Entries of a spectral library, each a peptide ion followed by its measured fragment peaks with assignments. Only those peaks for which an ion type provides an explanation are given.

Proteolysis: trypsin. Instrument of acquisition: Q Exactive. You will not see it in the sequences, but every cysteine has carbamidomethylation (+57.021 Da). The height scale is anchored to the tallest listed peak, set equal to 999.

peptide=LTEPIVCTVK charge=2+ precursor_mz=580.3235
{84.0448, 63} immonium E-18
{84.0813, 664} immonium K-17
{86.0971, 775} immonium L/I
{102.0555, 127} immonium E
{129.1024, 440} y1-18
{130.0865, 155} y1-17
{147.1132, 208} y1
{183.1495, 109} internal-PI-28
{187.1443, 166} a2
{197.1286, 455} b2-18
{203.1028, 42} internal-TE-28
{211.1444, 99} internal-PI
{213.0875, 40} internal-TE-18
{215.1391, 115} b2
{231.0981, 37} internal-TE
{310.2124, 71} internal-PIV
{326.1711, 83} b3-18
{343.1436, 59} internal-VCT-18
{347.2292, 77} y3
{361.1550, 38} internal-VCT
{470.2445, 53} internal-PIVC
{507.2598, 320} y4
{571.2904, 57} internal-PIVCT
{606.3286, 423} y5
{719.4130, 172} y6
{816.4654, 999} y7
{927.4927, 97} y8-18
{945.5073, 120} y8
{1046.5530, 61} y9
Est. probability: 99%